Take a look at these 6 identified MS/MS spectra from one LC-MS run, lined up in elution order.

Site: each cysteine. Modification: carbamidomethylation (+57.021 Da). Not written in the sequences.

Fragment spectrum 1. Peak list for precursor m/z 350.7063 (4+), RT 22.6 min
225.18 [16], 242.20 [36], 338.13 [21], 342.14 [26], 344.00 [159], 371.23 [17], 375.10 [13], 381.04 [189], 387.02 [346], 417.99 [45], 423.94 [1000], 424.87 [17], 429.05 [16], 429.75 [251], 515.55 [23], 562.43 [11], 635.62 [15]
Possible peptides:
  IQETRPLSATKR (confidence 0.99)
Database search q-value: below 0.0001; Taxon: Staphylococcus aureus; Neutral mass: 1398.796 Da
Peak annotations:
m/z 387.02: y7++
m/z 515.55: y9++
m/z 344.00: y9+++
m/z 429.75: y11+++
m/z 242.20: b2
m/z 381.04: y10-H2O+++

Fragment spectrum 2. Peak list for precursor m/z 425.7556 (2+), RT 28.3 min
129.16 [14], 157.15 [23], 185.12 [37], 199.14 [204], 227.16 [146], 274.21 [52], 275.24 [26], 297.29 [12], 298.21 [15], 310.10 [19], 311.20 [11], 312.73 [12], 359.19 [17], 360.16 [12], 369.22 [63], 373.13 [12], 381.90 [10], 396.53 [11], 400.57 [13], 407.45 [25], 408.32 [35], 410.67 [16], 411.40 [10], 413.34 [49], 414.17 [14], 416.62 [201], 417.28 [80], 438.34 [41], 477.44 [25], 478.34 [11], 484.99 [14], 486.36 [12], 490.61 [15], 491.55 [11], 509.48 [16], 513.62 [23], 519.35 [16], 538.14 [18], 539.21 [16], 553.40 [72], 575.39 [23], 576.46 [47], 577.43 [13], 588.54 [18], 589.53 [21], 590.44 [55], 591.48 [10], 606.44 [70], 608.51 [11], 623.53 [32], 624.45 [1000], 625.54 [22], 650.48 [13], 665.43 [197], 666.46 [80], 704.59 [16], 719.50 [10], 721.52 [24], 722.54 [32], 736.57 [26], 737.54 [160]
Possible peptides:
  ILADKYK (confidence 0.99)
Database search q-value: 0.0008; Taxon: Staphylococcus aureus; Neutral mass: 849.497 Da
Peak annotations:
m/z 438.34: y3
m/z 553.40: y4
m/z 624.45: y5
m/z 737.54: y6
m/z 227.16: b2
m/z 413.34: b4
m/z 606.44: y5-H2O
m/z 199.14: a2
m/z 416.62: parent-H2O++
m/z 414.17: b4 isotope
m/z 625.54: y5 isotope

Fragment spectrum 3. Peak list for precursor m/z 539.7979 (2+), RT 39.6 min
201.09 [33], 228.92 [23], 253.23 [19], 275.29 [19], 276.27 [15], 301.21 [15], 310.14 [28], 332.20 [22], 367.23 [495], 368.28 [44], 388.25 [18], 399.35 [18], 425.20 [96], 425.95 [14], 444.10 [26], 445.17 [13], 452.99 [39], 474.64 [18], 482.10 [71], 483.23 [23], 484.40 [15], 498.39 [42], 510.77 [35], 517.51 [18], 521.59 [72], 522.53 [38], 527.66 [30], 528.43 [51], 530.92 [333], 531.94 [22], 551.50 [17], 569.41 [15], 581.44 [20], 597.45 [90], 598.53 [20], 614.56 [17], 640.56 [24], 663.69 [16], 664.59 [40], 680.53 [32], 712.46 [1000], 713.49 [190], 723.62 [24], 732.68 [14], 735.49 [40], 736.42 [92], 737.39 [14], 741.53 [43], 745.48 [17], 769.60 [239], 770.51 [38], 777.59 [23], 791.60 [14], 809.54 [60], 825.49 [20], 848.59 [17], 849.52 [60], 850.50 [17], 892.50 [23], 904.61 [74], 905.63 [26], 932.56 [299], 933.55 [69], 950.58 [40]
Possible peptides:
  IREVVDGYK (confidence 0.99)
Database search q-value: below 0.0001; Taxon: Staphylococcus aureus; Neutral mass: 1077.581 Da
Peak annotations:
m/z 310.14: y2
m/z 367.23: y3
m/z 581.44: y5
m/z 680.53: y6
m/z 809.54: y7
m/z 498.39: b4
m/z 597.45: b5
m/z 712.46: b6
m/z 769.60: b7
m/z 932.56: b8
m/z 741.53: a7
m/z 530.92: parent-H2O++
m/z 368.28: y3 isotope
m/z 598.53: b5 isotope
m/z 713.49: b6 isotope
m/z 770.51: b7 isotope
m/z 933.55: b8 isotope

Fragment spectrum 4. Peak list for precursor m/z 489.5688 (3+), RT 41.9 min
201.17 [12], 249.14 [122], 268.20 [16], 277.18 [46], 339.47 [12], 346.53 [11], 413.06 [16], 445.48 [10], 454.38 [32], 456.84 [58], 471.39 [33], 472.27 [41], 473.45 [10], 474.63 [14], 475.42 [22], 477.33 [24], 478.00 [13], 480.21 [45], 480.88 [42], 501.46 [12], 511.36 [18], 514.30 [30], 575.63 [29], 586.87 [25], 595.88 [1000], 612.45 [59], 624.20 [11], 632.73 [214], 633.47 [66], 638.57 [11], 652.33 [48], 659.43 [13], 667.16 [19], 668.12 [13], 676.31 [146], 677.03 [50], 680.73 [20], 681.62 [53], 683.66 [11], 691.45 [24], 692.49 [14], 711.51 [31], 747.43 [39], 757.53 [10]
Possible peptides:
  YIYDSGQQHVEK (confidence 0.99)
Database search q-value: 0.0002; Taxon: Staphylococcus aureus; Neutral mass: 1465.685 Da
Peak annotations:
m/z 456.84: y8++
m/z 514.30: y9++
m/z 595.88: y10++
m/z 277.18: b2
m/z 249.14: a2

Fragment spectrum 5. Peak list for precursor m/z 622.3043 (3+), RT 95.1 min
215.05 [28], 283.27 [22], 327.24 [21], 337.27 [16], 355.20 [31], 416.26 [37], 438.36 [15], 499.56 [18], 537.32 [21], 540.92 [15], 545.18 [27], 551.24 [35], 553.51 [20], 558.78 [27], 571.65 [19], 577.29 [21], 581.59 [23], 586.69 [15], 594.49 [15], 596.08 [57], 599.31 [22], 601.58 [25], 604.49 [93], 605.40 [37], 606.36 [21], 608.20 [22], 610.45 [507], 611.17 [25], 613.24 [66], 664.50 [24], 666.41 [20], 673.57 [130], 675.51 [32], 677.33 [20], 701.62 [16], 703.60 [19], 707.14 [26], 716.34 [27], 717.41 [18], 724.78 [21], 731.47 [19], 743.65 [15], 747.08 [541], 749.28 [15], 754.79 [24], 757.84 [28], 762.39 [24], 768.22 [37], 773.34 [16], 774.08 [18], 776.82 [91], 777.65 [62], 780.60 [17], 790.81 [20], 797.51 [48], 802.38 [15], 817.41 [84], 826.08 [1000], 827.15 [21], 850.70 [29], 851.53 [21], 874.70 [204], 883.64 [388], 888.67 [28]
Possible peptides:
  VDGTFNDSLSYLDYKK (confidence 0.99)
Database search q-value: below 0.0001; Taxon: Staphylococcus aureus; Neutral mass: 1863.891 Da
Peak annotations:
m/z 558.78: y9++
m/z 673.57: y11++
m/z 747.08: y12++
m/z 797.51: y13++
m/z 826.08: y14++
m/z 883.64: y15++
m/z 215.05: b2
m/z 874.70: y15-H2O++
m/z 355.20: b4-H2O

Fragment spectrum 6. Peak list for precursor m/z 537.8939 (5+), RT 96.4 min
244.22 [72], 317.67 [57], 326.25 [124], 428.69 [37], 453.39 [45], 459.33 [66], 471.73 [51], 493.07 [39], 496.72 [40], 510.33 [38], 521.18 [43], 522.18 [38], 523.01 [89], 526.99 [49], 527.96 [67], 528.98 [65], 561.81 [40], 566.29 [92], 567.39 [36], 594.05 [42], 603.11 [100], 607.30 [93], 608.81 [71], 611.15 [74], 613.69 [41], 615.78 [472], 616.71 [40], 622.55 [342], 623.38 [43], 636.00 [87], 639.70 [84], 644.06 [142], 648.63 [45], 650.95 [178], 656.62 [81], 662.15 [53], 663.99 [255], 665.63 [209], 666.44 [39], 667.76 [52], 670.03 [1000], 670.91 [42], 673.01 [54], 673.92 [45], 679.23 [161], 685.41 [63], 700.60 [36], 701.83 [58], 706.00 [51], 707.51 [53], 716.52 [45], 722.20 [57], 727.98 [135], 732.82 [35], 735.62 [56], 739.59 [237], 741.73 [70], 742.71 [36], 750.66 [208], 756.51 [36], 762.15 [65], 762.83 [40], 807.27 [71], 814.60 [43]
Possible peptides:
  LNHSNIGTEHLLLGLMKEPEGIAAK (confidence 0.99)
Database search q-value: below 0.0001; Taxon: Staphylococcus aureus; Neutral mass: 2684.433 Da
Peak annotations:
m/z 459.33: y5
m/z 685.41: y7
m/z 622.55: y12++
m/z 650.95: y18+++
m/z 566.29: b5
m/z 665.63: b12++
m/z 750.66: b14++
m/z 656.62: b12-H2O++
m/z 670.03: y19+++ or y13-H2O++
m/z 679.23: b6 or y13++
m/z 567.39: b5 isotope

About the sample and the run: The sample was obtained from Staphylococcus aureus subsp. aureus str. Newman. Digestion was done with trypsin. MS/MS fragmentation: CID. Expect fragment mass errors of up to 0.5 m/z.